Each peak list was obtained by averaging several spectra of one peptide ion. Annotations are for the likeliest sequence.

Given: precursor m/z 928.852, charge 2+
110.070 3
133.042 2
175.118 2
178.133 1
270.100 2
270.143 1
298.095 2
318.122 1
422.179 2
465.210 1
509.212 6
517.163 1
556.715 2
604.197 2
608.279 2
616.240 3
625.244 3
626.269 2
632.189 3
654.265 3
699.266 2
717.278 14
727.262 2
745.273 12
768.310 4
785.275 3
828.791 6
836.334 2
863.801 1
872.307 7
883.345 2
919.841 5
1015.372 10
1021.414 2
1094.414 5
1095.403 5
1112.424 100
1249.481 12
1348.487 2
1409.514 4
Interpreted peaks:
  110.07 Imm-H
  133.04 Imm-C(cam)
  175.12 y1
  270.10 internal C[Carbamidomethyl]H-CO
  270.14 b3-H2O
  298.10 internal C[Carbamidomethyl]H
  318.12 y2-NH3
  422.18 y3
  509.21 y4
  556.72 y9(2+)
  608.28 y5
  616.24 y10-H2O(2+)
  625.24 y10(2+)
  717.28 a6
  727.26 b6-H2O
  745.27 b6
  768.31 y6
  785.28 y12(2+)
  828.79 y13(2+)
  863.80 y14-NH3(2+)
  872.31 y14(2+)
  919.84 parent-H2O(2+)
  1015.37 y8
  1094.41 y9-H2O
  1095.40 y9-NH3
  1112.42 y9
  1249.48 y10
  1348.49 b11
  1409.51 y11
Match: ISSC[Carbamidomethyl]C[Carbamidomethyl]HPSC[Carbamidomethyl]C[Carbamidomethyl]VSSC[Carbamidomethyl]R - very strong
PTMs: carbamidomethylation on C4, carbamidomethylation on C5, carbamidomethylation on C9, carbamidomethylation on C10 and carbamidomethylation on C14
Share of listed intensity explained: 91%
Cleavages seen: 12 of 14
Species: Homo sapiens
Order not fixed by the main ion series: S8-C9, S13-C14

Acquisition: The sample is from Homo sapiens. Which fragmentation method? HCD.